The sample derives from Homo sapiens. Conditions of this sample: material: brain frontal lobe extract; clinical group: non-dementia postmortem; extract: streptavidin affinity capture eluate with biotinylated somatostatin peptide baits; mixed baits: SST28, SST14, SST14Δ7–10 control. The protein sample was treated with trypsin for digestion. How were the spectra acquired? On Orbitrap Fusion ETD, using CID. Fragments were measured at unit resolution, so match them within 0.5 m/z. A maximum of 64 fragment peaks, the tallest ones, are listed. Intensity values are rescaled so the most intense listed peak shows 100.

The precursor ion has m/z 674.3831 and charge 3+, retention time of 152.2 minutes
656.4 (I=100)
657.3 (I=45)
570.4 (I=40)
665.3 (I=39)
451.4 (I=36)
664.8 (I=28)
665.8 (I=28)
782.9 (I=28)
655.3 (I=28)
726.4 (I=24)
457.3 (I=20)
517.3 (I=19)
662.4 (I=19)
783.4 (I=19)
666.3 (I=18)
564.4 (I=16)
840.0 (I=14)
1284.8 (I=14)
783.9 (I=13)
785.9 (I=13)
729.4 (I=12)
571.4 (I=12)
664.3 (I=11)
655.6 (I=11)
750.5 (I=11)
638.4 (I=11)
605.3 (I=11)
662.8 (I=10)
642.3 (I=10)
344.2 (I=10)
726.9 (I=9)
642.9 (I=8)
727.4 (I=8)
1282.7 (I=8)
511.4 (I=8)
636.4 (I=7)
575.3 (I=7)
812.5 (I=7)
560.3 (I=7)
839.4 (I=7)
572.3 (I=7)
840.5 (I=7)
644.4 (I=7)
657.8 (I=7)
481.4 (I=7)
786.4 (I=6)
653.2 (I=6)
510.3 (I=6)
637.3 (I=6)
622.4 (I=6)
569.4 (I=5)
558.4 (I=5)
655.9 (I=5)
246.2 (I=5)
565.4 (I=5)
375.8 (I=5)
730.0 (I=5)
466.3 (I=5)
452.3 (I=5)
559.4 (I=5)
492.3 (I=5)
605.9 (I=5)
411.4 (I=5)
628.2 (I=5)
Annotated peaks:
b3 344.2
y3 2+ 375.8
y4 2+ 411.4
y1 451.4
y1 isotope 452.3
b4 457.3
b9-H2O 2+ 510.3
y2 564.4
y2 isotope 565.4
b5 570.4
b5 isotope 571.4
y7 2+ 605.3
b11 2+ 636.4
a6 656.4
y9 2+ 726.4
b12 2+ 729.4
y3 750.5
y10 2+ 782.9
b13 2+ 785.9
b7 812.5
y11 2+ 840.0
Top candidate: (+42.01)-STLLINQPQYAWLK(+304.21), probability 99%
Modifications: acetylation on the N-terminus and an iTRAQ 8-plex tag on K14; Chemical formula: C88[13C]7H149N22[15N]O25; Theoretical neutral mass: 2020.1300 Da; Matched intensity: 44%; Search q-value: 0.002; Observed mass: 2020.127 Da; Residues the ladder does not order: S1-L3, N6-Q7, P8-Y10